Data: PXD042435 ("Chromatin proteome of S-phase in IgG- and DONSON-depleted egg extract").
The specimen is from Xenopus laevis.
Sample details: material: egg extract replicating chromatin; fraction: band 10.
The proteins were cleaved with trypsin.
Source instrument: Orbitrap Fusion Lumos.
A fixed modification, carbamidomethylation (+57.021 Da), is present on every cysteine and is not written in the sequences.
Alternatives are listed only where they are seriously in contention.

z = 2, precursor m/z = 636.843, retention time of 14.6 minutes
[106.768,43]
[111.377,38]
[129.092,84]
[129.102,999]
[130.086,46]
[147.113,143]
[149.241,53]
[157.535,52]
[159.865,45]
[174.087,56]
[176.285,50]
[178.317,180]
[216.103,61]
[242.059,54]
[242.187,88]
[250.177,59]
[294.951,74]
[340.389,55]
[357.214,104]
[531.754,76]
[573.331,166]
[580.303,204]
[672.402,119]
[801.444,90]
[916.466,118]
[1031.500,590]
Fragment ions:
- y(1)-H2O, 129.102
- y(9), 1031.500
- y(10)(2+), 580.303
- y(5), 573.331
- y(1), 147.113
- y(6), 672.402
- y(8), 916.466
- b(3), 357.214
- y(7), 801.444
- b(2), 242.187
- y(1)-NH3, 130.086
Rank 1: LKDDEVGQLQK
Match confidence: 99%
Not ruled out: none close
PTMs: none
Formula: C54H93N15O20
Intensity explained: 73%
Cleavages seen: 7 of 10
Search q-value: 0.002
Measured neutral mass: 1271.671 Da